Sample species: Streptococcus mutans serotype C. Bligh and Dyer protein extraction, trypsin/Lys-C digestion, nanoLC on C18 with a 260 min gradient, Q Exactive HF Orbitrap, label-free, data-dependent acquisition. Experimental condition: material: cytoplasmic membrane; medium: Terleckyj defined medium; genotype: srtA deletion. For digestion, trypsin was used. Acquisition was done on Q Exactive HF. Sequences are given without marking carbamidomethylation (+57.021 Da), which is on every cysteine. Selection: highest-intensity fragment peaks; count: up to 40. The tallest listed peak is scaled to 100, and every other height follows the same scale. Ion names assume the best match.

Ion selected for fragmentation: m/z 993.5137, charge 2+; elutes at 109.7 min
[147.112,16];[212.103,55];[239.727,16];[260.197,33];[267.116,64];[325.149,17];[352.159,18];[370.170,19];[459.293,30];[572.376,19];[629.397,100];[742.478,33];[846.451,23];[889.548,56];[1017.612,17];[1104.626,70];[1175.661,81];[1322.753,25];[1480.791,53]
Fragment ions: 147.112 = y1, 260.197 = y2, 459.293 = y4, 572.376 = y5, 629.397 = y6, 742.478 = y7, 889.548 = y8, 1017.612 = y9, 1104.626 = y10, 1175.661 = y11, 1322.753 = y12, 1480.791 = y14, 846.451 = y16(2+), 267.116 = a2, 212.103 = PN internal, 370.170 = PNGT internal
ID: MYPNGTFASQFIGLAQIK
Confidence: 99%
Runners-up: -
Mods: none
Chemical formula: C92H140N22O25S
Calculated monoisotopic mass: 1985.0081 Da
Intensity explained: 93%
Bond coverage: 13 of 17
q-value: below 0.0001
Source protein: Penicillin-binding protein PBP2X (pbp2x, A0AAX1K0V7)
Location: 188-205
Species: Streptococcus mutans
Neutral mass: 1985.013 Da
Residues whose order the peaks leave open: M1-Y2, P3-N4, G5-T6, A15-Q16